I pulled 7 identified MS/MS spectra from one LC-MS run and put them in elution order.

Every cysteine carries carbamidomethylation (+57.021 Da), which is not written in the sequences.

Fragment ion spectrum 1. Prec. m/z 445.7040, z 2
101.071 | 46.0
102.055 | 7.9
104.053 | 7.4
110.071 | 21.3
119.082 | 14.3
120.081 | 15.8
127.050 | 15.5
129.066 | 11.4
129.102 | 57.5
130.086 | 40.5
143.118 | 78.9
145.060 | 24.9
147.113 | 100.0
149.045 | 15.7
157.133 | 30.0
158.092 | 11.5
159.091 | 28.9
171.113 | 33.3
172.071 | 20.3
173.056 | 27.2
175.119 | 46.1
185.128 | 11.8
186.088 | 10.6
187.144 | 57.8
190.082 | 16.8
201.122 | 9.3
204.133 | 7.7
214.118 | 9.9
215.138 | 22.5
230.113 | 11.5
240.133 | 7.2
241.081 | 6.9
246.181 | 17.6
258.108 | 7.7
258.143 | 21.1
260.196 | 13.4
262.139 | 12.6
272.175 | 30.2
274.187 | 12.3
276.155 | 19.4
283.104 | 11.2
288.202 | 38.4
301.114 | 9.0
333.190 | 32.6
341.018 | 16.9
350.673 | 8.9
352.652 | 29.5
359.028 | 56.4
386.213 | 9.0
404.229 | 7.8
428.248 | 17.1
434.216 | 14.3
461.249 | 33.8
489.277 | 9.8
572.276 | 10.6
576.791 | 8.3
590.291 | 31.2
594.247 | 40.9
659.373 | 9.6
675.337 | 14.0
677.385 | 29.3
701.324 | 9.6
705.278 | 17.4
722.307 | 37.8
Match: DGQEGAWK, 99%
Mass error: +0.5 ppm
Bonds covered: 6 of 7
Observed mass: 889.393 Da
Annotated peaks:
101.071 | 46.0 "imm. Q"
102.055 | 7.9 "imm. E"
104.053 | 7.4 "unassigned"
110.071 | 21.3 "unassigned"
119.082 | 14.3 "unassigned"
120.081 | 15.8 "unassigned"
127.050 | 15.5 "unassigned"
129.066 | 11.4 "unassigned"
129.102 | 57.5 "y1-H2O"
130.086 | 40.5 "y1-NH3"
143.118 | 78.9 "unassigned"
145.060 | 24.9 "a2"
147.113 | 100.0 "y1"
149.045 | 15.7 "unassigned"
157.133 | 30.0 "unassigned"
158.092 | 11.5 "unassigned"
159.091 | 28.9 "imm. W"
171.113 | 33.3 "unassigned"
172.071 | 20.3 "unassigned"
173.056 | 27.2 "b2"
175.119 | 46.1 "unassigned"
185.128 | 11.8 "unassigned"
186.088 | 10.6 "unassigned"
187.144 | 57.8 "unassigned"
190.082 | 16.8 "unassigned"
201.122 | 9.3 "unassigned"
204.133 | 7.7 "unassigned"
214.118 | 9.9 "unassigned"
215.138 | 22.5 "unassigned"
230.113 | 11.5 "unassigned"
240.133 | 7.2 "unassigned"
241.081 | 6.9 "unassigned"
246.181 | 17.6 "unassigned"
258.108 | 7.7 "EGA internal"
258.143 | 21.1 "unassigned"
260.196 | 13.4 "unassigned"
262.139 | 12.6 "unassigned"
272.175 | 30.2 "unassigned"
274.187 | 12.3 "unassigned"
276.155 | 19.4 "unassigned"
283.104 | 11.2 "b3-H2O"
288.202 | 38.4 "unassigned"
301.114 | 9.0 "b3"
333.190 | 32.6 "y2"
341.018 | 16.9 "unassigned"
350.673 | 8.9 "y6-H2O(2+)"
352.652 | 29.5 "unassigned"
359.028 | 56.4 "unassigned"
386.213 | 9.0 "unassigned"
404.229 | 7.8 "y3"
428.248 | 17.1 "unassigned"
434.216 | 14.3 "unassigned"
461.249 | 33.8 "y4"
489.277 | 9.8 "unassigned"
572.276 | 10.6 "y5-H2O"
576.791 | 8.3 "unassigned"
590.291 | 31.2 "y5"
594.247 | 40.9 "unassigned"
659.373 | 9.6 "unassigned"
675.337 | 14.0 "unassigned"
677.385 | 29.3 "unassigned"
701.324 | 9.6 "y6-NH3"
705.278 | 17.4 "unassigned"
722.307 | 37.8 "unassigned"

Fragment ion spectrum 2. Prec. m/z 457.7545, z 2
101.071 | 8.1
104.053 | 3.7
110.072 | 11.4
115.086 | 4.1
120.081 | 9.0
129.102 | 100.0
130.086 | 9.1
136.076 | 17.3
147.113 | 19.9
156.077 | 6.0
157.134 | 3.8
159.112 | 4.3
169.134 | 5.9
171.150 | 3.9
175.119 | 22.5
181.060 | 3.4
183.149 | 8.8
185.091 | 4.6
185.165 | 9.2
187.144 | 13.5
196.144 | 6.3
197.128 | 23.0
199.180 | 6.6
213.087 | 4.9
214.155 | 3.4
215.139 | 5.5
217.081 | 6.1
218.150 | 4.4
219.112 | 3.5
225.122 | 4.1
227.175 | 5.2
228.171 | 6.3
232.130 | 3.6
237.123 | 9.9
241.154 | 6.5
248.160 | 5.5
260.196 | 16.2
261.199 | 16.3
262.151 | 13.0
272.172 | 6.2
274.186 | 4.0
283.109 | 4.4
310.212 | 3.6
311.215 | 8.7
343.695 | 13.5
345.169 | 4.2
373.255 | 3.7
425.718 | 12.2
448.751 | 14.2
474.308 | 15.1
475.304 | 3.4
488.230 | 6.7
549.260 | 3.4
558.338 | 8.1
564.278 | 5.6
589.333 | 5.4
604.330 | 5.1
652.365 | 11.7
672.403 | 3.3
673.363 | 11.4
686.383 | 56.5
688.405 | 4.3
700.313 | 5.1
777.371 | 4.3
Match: QLDGQVVR, 90%
Mass error: -4.0 ppm
Bonds covered: 5 of 7
Observed mass: 913.494 Da
Annotated peaks:
101.071 | 8.1 "a1"
104.053 | 3.7 "unassigned"
110.072 | 11.4 "unassigned"
115.086 | 4.1 "unassigned"
120.081 | 9.0 "unassigned"
129.102 | 100.0 "unassigned"
130.086 | 9.1 "unassigned"
136.076 | 17.3 "unassigned"
147.113 | 19.9 "unassigned"
156.077 | 6.0 "unassigned"
157.134 | 3.8 "unassigned"
159.112 | 4.3 "unassigned"
169.134 | 5.9 "unassigned"
171.150 | 3.9 "unassigned"
175.119 | 22.5 "y1"
181.060 | 3.4 "unassigned"
183.149 | 8.8 "unassigned"
185.091 | 4.6 "unassigned"
185.165 | 9.2 "unassigned"
187.144 | 13.5 "unassigned"
196.144 | 6.3 "unassigned"
197.128 | 23.0 "unassigned"
199.180 | 6.6 "unassigned"
213.087 | 4.9 "unassigned"
214.155 | 3.4 "a2"
215.139 | 5.5 "unassigned"
217.081 | 6.1 "unassigned"
218.150 | 4.4 "unassigned"
219.112 | 3.5 "unassigned"
225.122 | 4.1 "b2-NH3"
227.175 | 5.2 "unassigned"
228.171 | 6.3 "unassigned"
232.130 | 3.6 "unassigned"
237.123 | 9.9 "unassigned"
241.154 | 6.5 "unassigned"
248.160 | 5.5 "unassigned"
260.196 | 16.2 "unassigned"
261.199 | 16.3 "unassigned"
262.151 | 13.0 "unassigned"
272.172 | 6.2 "unassigned"
274.186 | 4.0 "y2"
283.109 | 4.4 "unassigned"
310.212 | 3.6 "unassigned"
311.215 | 8.7 "unassigned"
343.695 | 13.5 "unassigned"
345.169 | 4.2 "unassigned"
373.255 | 3.7 "y3"
425.718 | 12.2 "unassigned"
448.751 | 14.2 "prec-H2O(2+)"
474.308 | 15.1 "unassigned"
475.304 | 3.4 "unassigned"
488.230 | 6.7 "unassigned"
549.260 | 3.4 "unassigned"
558.338 | 8.1 "y5"
564.278 | 5.6 "unassigned"
589.333 | 5.4 "unassigned"
604.330 | 5.1 "unassigned"
652.365 | 11.7 "unassigned"
672.403 | 3.3 "unassigned"
673.363 | 11.4 "y6"
686.383 | 56.5 "unassigned"
688.405 | 4.3 "unassigned"
700.313 | 5.1 "unassigned"
777.371 | 4.3 "unassigned"

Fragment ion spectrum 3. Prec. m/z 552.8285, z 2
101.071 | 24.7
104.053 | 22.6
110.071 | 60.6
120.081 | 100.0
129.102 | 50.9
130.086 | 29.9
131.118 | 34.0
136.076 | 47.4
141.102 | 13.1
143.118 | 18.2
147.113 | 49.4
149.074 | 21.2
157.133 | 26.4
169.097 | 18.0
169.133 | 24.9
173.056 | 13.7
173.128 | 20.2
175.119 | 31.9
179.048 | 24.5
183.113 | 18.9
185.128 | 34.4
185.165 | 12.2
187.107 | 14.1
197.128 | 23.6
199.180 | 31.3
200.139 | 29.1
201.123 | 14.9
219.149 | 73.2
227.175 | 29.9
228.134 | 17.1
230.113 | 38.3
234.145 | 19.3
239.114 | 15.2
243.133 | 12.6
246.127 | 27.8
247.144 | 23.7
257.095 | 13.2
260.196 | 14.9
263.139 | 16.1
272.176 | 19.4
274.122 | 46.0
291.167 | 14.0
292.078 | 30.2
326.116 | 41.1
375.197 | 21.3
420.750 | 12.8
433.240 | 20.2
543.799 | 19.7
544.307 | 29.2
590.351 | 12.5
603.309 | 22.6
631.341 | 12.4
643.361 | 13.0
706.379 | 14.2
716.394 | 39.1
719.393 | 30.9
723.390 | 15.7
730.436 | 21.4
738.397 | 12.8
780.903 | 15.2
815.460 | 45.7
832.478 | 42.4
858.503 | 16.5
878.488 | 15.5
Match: FVQALLTANK, 90%
Mass error: +7.7 ppm
Bonds covered: 3 of 9
Observed mass: 1103.642 Da
Annotated peaks:
101.071 | 24.7 "imm. Q"
104.053 | 22.6 "unassigned"
110.071 | 60.6 "unassigned"
120.081 | 100.0 "imm. F"
129.102 | 50.9 "y1-H2O"
130.086 | 29.9 "y1-NH3"
131.118 | 34.0 "unassigned"
136.076 | 47.4 "unassigned"
141.102 | 13.1 "unassigned"
143.118 | 18.2 "unassigned"
147.113 | 49.4 "y1"
149.074 | 21.2 "unassigned"
157.133 | 26.4 "unassigned"
169.097 | 18.0 "unassigned"
169.133 | 24.9 "unassigned"
173.056 | 13.7 "unassigned"
173.128 | 20.2 "unassigned"
175.119 | 31.9 "unassigned"
179.048 | 24.5 "unassigned"
183.113 | 18.9 "unassigned"
185.128 | 34.4 "unassigned"
185.165 | 12.2 "unassigned"
187.107 | 14.1 "unassigned"
197.128 | 23.6 "unassigned"
199.180 | 31.3 "unassigned"
200.139 | 29.1 "unassigned"
201.123 | 14.9 "unassigned"
219.149 | 73.2 "a2"
227.175 | 29.9 "unassigned"
228.134 | 17.1 "unassigned"
230.113 | 38.3 "unassigned"
234.145 | 19.3 "unassigned"
239.114 | 15.2 "unassigned"
243.133 | 12.6 "unassigned"
246.127 | 27.8 "unassigned"
247.144 | 23.7 "b2"
257.095 | 13.2 "unassigned"
260.196 | 14.9 "unassigned"
263.139 | 16.1 "unassigned"
272.176 | 19.4 "unassigned"
274.122 | 46.0 "unassigned"
291.167 | 14.0 "unassigned"
292.078 | 30.2 "unassigned"
326.116 | 41.1 "unassigned"
375.197 | 21.3 "unassigned"
420.750 | 12.8 "y8-H2O(2+)"
433.240 | 20.2 "y4"
543.799 | 19.7 "unassigned"
544.307 | 29.2 "prec-NH3(2+)"
590.351 | 12.5 "unassigned"
603.309 | 22.6 "unassigned"
631.341 | 12.4 "unassigned"
643.361 | 13.0 "unassigned"
706.379 | 14.2 "unassigned"
716.394 | 39.1 "unassigned"
719.393 | 30.9 "unassigned"
723.390 | 15.7 "unassigned"
730.436 | 21.4 "unassigned"
738.397 | 12.8 "unassigned"
780.903 | 15.2 "unassigned"
815.460 | 45.7 "unassigned"
832.478 | 42.4 "unassigned"
858.503 | 16.5 "y8"
878.488 | 15.5 "unassigned"

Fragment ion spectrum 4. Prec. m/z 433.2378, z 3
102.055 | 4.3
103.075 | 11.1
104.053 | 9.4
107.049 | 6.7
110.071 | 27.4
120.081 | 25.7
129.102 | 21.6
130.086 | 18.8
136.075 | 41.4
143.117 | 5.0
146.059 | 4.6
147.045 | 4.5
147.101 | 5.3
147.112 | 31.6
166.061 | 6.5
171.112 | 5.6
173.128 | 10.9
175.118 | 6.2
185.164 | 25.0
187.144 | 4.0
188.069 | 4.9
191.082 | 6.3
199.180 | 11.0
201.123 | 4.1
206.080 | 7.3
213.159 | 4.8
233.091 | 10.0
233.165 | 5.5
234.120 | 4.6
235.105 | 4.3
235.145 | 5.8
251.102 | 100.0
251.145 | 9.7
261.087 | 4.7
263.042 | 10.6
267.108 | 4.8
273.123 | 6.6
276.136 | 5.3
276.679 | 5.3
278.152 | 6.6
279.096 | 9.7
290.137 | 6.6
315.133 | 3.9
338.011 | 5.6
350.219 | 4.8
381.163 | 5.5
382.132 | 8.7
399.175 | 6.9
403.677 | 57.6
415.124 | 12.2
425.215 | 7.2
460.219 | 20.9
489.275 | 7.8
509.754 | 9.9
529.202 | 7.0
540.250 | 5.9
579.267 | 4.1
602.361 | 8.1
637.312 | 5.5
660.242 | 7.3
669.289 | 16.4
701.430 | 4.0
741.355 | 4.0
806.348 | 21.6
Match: HFNPTVLNLSR, 90%
Mass error: -1.8 ppm
Bonds covered: 5 of 10
Observed mass: 1296.692 Da
Annotated peaks:
102.055 | 4.3 "unassigned"
103.075 | 11.1 "unassigned"
104.053 | 9.4 "unassigned"
107.049 | 6.7 "unassigned"
110.071 | 27.4 "imm. H"
120.081 | 25.7 "imm. F"
129.102 | 21.6 "unassigned"
130.086 | 18.8 "unassigned"
136.075 | 41.4 "unassigned"
143.117 | 5.0 "unassigned"
146.059 | 4.6 "unassigned"
147.045 | 4.5 "unassigned"
147.101 | 5.3 "unassigned"
147.112 | 31.6 "unassigned"
166.061 | 6.5 "unassigned"
171.112 | 5.6 "unassigned"
173.128 | 10.9 "unassigned"
175.118 | 6.2 "y1"
185.164 | 25.0 "unassigned"
187.144 | 4.0 "unassigned"
188.069 | 4.9 "unassigned"
191.082 | 6.3 "unassigned"
199.180 | 11.0 "unassigned"
201.123 | 4.1 "unassigned"
206.080 | 7.3 "unassigned"
213.159 | 4.8 "unassigned"
233.091 | 10.0 "unassigned"
233.165 | 5.5 "unassigned"
234.120 | 4.6 "unassigned"
235.105 | 4.3 "unassigned"
235.145 | 5.8 "unassigned"
251.102 | 100.0 "unassigned"
251.145 | 9.7 "unassigned"
261.087 | 4.7 "unassigned"
263.042 | 10.6 "unassigned"
267.108 | 4.8 "unassigned"
273.123 | 6.6 "unassigned"
276.136 | 5.3 "unassigned"
276.679 | 5.3 "unassigned"
278.152 | 6.6 "unassigned"
279.096 | 9.7 "unassigned"
290.137 | 6.6 "b5-H2O(2+)"
315.133 | 3.9 "unassigned"
338.011 | 5.6 "unassigned"
350.219 | 4.8 "unassigned"
381.163 | 5.5 "b3-H2O"
382.132 | 8.7 "unassigned"
399.175 | 6.9 "b3"
403.677 | 57.6 "unassigned"
415.124 | 12.2 "unassigned"
425.215 | 7.2 "unassigned"
460.219 | 20.9 "unassigned"
489.275 | 7.8 "y4"
509.754 | 9.9 "unassigned"
529.202 | 7.0 "unassigned"
540.250 | 5.9 "unassigned"
579.267 | 4.1 "b5-H2O"
602.361 | 8.1 "y5"
637.312 | 5.5 "unassigned"
660.242 | 7.3 "unassigned"
669.289 | 16.4 "unassigned"
701.430 | 4.0 "y6"
741.355 | 4.0 "unassigned"
806.348 | 21.6 "unassigned"

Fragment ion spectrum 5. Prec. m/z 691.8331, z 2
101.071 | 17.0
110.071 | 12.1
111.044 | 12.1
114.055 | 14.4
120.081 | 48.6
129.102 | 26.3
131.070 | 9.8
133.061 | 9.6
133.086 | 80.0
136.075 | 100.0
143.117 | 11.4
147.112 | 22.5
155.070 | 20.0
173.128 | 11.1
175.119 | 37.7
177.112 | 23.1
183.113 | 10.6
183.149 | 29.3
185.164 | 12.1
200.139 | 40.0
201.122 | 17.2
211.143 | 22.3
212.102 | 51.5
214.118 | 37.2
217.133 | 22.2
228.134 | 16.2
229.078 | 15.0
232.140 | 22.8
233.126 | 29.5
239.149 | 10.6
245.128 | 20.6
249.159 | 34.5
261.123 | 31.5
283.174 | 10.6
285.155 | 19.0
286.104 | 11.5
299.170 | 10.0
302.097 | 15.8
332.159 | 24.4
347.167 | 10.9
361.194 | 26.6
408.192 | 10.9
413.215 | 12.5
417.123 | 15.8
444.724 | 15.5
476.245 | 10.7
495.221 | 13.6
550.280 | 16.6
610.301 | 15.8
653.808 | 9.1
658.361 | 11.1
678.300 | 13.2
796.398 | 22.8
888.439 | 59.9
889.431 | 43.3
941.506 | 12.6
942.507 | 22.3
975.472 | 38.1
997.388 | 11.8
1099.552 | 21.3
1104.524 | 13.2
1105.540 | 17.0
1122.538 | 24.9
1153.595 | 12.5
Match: YPFSPLSDDVSR, 99%
Mass error: +0.2 ppm
Bonds covered: 7 of 11
Observed mass: 1381.652 Da
Annotated peaks:
101.071 | 17.0 "unassigned"
110.071 | 12.1 "unassigned"
111.044 | 12.1 "unassigned"
114.055 | 14.4 "unassigned"
120.081 | 48.6 "imm. F"
129.102 | 26.3 "unassigned"
131.070 | 9.8 "unassigned"
133.061 | 9.6 "unassigned"
133.086 | 80.0 "unassigned"
136.075 | 100.0 "imm. Y"
143.117 | 11.4 "unassigned"
147.112 | 22.5 "unassigned"
155.070 | 20.0 "unassigned"
173.128 | 11.1 "unassigned"
175.119 | 37.7 "y1"
177.112 | 23.1 "unassigned"
183.113 | 10.6 "unassigned"
183.149 | 29.3 "unassigned"
185.164 | 12.1 "unassigned"
200.139 | 40.0 "unassigned"
201.122 | 17.2 "unassigned"
211.143 | 22.3 "unassigned"
212.102 | 51.5 "unassigned"
214.118 | 37.2 "unassigned"
217.133 | 22.2 "unassigned"
228.134 | 16.2 "unassigned"
229.078 | 15.0 "unassigned"
232.140 | 22.8 "unassigned"
233.126 | 29.5 "a2"
239.149 | 10.6 "unassigned"
245.128 | 20.6 "unassigned"
249.159 | 34.5 "unassigned"
261.123 | 31.5 "b2"
283.174 | 10.6 "unassigned"
285.155 | 19.0 "unassigned"
286.104 | 11.5 "unassigned"
299.170 | 10.0 "unassigned"
302.097 | 15.8 "unassigned"
332.159 | 24.4 "PFS internal"
347.167 | 10.9 "unassigned"
361.194 | 26.6 "unassigned"
408.192 | 10.9 "b3"
413.215 | 12.5 "unassigned"
417.123 | 15.8 "unassigned"
444.724 | 15.5 "y8(2+)"
476.245 | 10.7 "y4"
495.221 | 13.6 "b4"
550.280 | 16.6 "unassigned"
610.301 | 15.8 "y11(2+)"
653.808 | 9.1 "unassigned"
658.361 | 11.1 "unassigned"
678.300 | 13.2 "y6"
796.398 | 22.8 "unassigned"
888.439 | 59.9 "y8"
889.431 | 43.3 "unassigned"
941.506 | 12.6 "unassigned"
942.507 | 22.3 "unassigned"
975.472 | 38.1 "y9"
997.388 | 11.8 "unassigned"
1099.552 | 21.3 "unassigned"
1104.524 | 13.2 "y10-H2O"
1105.540 | 17.0 "unassigned"
1122.538 | 24.9 "y10"
1153.595 | 12.5 "unassigned"

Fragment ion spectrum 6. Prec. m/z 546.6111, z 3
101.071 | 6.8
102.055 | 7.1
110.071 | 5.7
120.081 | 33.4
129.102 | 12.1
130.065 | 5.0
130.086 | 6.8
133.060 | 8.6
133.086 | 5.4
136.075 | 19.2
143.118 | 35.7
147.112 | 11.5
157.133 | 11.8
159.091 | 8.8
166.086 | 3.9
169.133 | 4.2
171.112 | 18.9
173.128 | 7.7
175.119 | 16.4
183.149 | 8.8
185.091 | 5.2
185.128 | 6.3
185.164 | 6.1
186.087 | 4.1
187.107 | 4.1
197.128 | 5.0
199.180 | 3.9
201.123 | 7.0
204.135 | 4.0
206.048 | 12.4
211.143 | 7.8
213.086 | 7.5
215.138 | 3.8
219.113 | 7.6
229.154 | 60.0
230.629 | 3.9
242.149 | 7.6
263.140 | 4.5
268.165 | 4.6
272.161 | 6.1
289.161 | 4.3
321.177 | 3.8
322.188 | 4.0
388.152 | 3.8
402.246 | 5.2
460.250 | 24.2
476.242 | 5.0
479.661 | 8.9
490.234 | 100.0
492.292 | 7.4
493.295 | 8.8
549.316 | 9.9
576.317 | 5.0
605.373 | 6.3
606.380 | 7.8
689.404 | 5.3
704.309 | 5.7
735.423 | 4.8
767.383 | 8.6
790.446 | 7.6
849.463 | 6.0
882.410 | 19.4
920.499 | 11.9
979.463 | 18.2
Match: ALQYFPTIEDPSTR, 90%
Mass error: +1.1 ppm
Bonds covered: 3 of 13
Observed mass: 1636.811 Da
Annotated peaks:
101.071 | 6.8 "imm. Q"
102.055 | 7.1 "imm. E"
110.071 | 5.7 "unassigned"
120.081 | 33.4 "imm. F"
129.102 | 12.1 "unassigned"
130.065 | 5.0 "unassigned"
130.086 | 6.8 "unassigned"
133.060 | 8.6 "unassigned"
133.086 | 5.4 "unassigned"
136.075 | 19.2 "imm. Y"
143.118 | 35.7 "unassigned"
147.112 | 11.5 "unassigned"
157.133 | 11.8 "a2"
159.091 | 8.8 "unassigned"
166.086 | 3.9 "unassigned"
169.133 | 4.2 "unassigned"
171.112 | 18.9 "unassigned"
173.128 | 7.7 "unassigned"
175.119 | 16.4 "y1"
183.149 | 8.8 "unassigned"
185.091 | 5.2 "unassigned"
185.128 | 6.3 "b2"
185.164 | 6.1 "unassigned"
186.087 | 4.1 "unassigned"
187.107 | 4.1 "unassigned"
197.128 | 5.0 "unassigned"
199.180 | 3.9 "unassigned"
201.123 | 7.0 "unassigned"
204.135 | 4.0 "unassigned"
206.048 | 12.4 "unassigned"
211.143 | 7.8 "unassigned"
213.086 | 7.5 "unassigned"
215.138 | 3.8 "unassigned"
219.113 | 7.6 "unassigned"
229.154 | 60.0 "unassigned"
230.629 | 3.9 "y4(2+)"
242.149 | 7.6 "unassigned"
263.140 | 4.5 "unassigned"
268.165 | 4.6 "unassigned"
272.161 | 6.1 "unassigned"
289.161 | 4.3 "unassigned"
321.177 | 3.8 "unassigned"
322.188 | 4.0 "unassigned"
388.152 | 3.8 "unassigned"
402.246 | 5.2 "unassigned"
460.250 | 24.2 "y4"
476.242 | 5.0 "unassigned"
479.661 | 8.9 "unassigned"
490.234 | 100.0 "unassigned"
492.292 | 7.4 "unassigned"
493.295 | 8.8 "unassigned"
549.316 | 9.9 "unassigned"
576.317 | 5.0 "unassigned"
605.373 | 6.3 "unassigned"
606.380 | 7.8 "unassigned"
689.404 | 5.3 "unassigned"
704.309 | 5.7 "unassigned"
735.423 | 4.8 "unassigned"
767.383 | 8.6 "unassigned"
790.446 | 7.6 "unassigned"
849.463 | 6.0 "unassigned"
882.410 | 19.4 "unassigned"
920.499 | 11.9 "unassigned"
979.463 | 18.2 "unassigned"

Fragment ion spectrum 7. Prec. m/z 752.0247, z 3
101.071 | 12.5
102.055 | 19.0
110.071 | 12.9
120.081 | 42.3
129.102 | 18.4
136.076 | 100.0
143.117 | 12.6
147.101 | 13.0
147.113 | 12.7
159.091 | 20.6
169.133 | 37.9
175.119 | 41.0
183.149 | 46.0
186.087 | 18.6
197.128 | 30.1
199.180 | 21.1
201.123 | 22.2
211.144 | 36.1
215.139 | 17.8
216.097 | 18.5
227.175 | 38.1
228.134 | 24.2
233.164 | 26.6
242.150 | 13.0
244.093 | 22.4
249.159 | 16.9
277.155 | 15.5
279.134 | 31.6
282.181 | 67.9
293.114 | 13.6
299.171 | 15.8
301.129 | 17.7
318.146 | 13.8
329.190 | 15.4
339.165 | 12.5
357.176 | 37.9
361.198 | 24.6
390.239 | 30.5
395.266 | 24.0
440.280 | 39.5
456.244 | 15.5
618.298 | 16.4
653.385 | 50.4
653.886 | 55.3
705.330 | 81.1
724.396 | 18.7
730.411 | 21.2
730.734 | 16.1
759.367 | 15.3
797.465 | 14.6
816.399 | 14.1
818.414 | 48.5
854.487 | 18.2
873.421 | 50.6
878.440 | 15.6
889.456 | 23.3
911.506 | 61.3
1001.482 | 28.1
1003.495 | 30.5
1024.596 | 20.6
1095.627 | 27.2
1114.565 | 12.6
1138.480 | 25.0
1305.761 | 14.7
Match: YHQQTTSYELNALSQEWR, 99%
Mass error: +3.2 ppm
Bonds covered: 9 of 17
Observed mass: 2253.052 Da
Annotated peaks:
101.071 | 12.5 "imm. Q"
102.055 | 19.0 "imm. E"
110.071 | 12.9 "imm. H"
120.081 | 42.3 "unassigned"
129.102 | 18.4 "unassigned"
136.076 | 100.0 "imm. Y"
143.117 | 12.6 "unassigned"
147.101 | 13.0 "unassigned"
147.113 | 12.7 "unassigned"
159.091 | 20.6 "imm. W"
169.133 | 37.9 "unassigned"
175.119 | 41.0 "y1"
183.149 | 46.0 "unassigned"
186.087 | 18.6 "unassigned"
197.128 | 30.1 "unassigned"
199.180 | 21.1 "unassigned"
201.123 | 22.2 "unassigned"
211.144 | 36.1 "unassigned"
215.139 | 17.8 "unassigned"
216.097 | 18.5 "unassigned"
227.175 | 38.1 "unassigned"
228.134 | 24.2 "unassigned"
233.164 | 26.6 "unassigned"
242.150 | 13.0 "unassigned"
244.093 | 22.4 "unassigned"
249.159 | 16.9 "unassigned"
277.155 | 15.5 "unassigned"
279.134 | 31.6 "unassigned"
282.181 | 67.9 "unassigned"
293.114 | 13.6 "unassigned"
299.171 | 15.8 "LNA internal"
301.129 | 17.7 "b2"
318.146 | 13.8 "unassigned"
329.190 | 15.4 "unassigned"
339.165 | 12.5 "ELN-H2O internal"
357.176 | 37.9 "ELN internal"
361.198 | 24.6 "y2"
390.239 | 30.5 "unassigned"
395.266 | 24.0 "unassigned"
440.280 | 39.5 "unassigned"
456.244 | 15.5 "unassigned"
618.298 | 16.4 "y4"
653.385 | 50.4 "unassigned"
653.886 | 55.3 "unassigned"
705.330 | 81.1 "y5"
724.396 | 18.7 "unassigned"
730.411 | 21.2 "unassigned"
730.734 | 16.1 "unassigned"
759.367 | 15.3 "unassigned"
797.465 | 14.6 "unassigned"
816.399 | 14.1 "unassigned"
818.414 | 48.5 "y6"
854.487 | 18.2 "unassigned"
873.421 | 50.6 "unassigned"
878.440 | 15.6 "unassigned"
889.456 | 23.3 "y7"
911.506 | 61.3 "unassigned"
1001.482 | 28.1 "unassigned"
1003.495 | 30.5 "y8"
1024.596 | 20.6 "unassigned"
1095.627 | 27.2 "unassigned"
1114.565 | 12.6 "unassigned"
1138.480 | 25.0 "b9"
1305.761 | 14.7 "unassigned"

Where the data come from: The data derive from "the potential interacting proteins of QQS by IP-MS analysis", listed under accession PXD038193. Sample origin: Arabidopsis thaliana. The sample: material: anthers; time: flower stage 12-15; genotype: QQS overexpression (35S:QQS-Flag); extract: anti-FLAG immunoprecipitation. Proteolysis was carried out with trypsin. The fragmentation method was HCD, and the measurements were made on LTQ.